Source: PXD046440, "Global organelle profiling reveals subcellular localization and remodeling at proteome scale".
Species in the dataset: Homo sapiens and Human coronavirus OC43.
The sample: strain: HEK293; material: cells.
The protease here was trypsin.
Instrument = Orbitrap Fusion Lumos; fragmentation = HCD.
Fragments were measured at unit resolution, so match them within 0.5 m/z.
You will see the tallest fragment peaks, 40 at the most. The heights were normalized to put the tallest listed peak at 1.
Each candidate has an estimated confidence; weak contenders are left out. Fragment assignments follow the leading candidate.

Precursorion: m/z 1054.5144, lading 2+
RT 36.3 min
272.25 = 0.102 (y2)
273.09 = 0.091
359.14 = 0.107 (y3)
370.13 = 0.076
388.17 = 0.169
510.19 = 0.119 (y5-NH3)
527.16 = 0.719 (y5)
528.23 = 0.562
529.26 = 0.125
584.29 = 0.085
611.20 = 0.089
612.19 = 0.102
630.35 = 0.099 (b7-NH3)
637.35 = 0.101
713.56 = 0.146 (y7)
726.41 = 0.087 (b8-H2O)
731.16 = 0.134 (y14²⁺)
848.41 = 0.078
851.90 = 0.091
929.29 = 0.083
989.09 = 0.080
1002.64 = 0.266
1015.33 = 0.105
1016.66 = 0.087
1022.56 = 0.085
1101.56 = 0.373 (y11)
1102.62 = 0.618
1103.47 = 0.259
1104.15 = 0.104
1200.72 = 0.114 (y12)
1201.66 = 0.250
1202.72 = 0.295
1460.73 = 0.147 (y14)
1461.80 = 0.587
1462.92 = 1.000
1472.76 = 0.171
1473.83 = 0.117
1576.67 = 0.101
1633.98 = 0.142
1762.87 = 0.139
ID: TSASEGNPYVSSTLSVPASPR via the M+1 peak
ID confidence: 20%
Close rivals: TSASEGN[Deamidated]PYVSSTLSVPASPR [15%]